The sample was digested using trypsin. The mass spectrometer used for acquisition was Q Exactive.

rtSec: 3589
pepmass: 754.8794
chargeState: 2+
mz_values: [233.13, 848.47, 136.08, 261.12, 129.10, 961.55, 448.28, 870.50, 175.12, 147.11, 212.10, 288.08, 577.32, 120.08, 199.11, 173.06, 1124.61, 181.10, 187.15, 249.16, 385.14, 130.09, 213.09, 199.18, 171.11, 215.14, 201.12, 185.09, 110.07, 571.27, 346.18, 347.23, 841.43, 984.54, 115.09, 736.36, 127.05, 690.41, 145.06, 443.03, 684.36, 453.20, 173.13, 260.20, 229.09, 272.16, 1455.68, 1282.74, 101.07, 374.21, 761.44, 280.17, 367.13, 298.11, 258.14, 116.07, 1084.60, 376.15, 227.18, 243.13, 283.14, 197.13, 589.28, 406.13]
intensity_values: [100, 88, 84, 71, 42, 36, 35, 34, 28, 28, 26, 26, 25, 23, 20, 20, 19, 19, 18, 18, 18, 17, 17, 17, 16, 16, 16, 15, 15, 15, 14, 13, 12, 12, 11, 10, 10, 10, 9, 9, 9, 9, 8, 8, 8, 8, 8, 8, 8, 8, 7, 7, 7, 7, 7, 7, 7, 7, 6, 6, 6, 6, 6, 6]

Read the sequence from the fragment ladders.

The neutral mass of the precursor (m/z 754.8794, 2+) is 1507.744 Da.

Reading the y ions from the C-terminus, with water plus a proton (19.018) as the start:
y1 147.11: +128.09 = K
y2 260.20: +113.09 = L/I
y3 347.23: +87.03 = S
y4 448.28: +101.05 = T
y5 577.32: +129.04 = E
y6 690.41: +113.09 = L/I
y7 761.44: +71.03 = A
y8 848.47: +87.03 = S
y9 961.55: +113.08 = L/I
y10 1124.61: +163.06 = Y
From the end of the y ladder to the whole peptide (MH+): 384.14 = a stretch of undetermined residues

The b ladder begins at 1.007 (a proton) and is read from the N-terminus:
b2 173.06: +172.05 = a gap (could be D + G, in either order)
b3 288.08: +115.02 = D
b4 385.14: +97.06 = P

From these steps alone: {172.05}DPYLSALETSLK. I and L are not distinguished.

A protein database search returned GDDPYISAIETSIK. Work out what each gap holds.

GD weighs 172.048, for the gap of 172.05.
Peptide mass: 1507.741 Da (calculated).

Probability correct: 99%
Fragment matches: 129.10 y1-H2O, 130.09 y1-NH3, 136.08 imm(Y), 145.06 a2, 147.11 y1, 173.06 b2, 260.20 y2, 272.16 int. ISA, 288.08 b3, 347.23 y3, 367.13 b4-H2O, 376.15 int. DPY, 385.14 b4, 448.28 y4, 577.32 y5, 690.41 y6, 761.44 y7, 848.47 y8, 961.55 y9, 1124.61 y10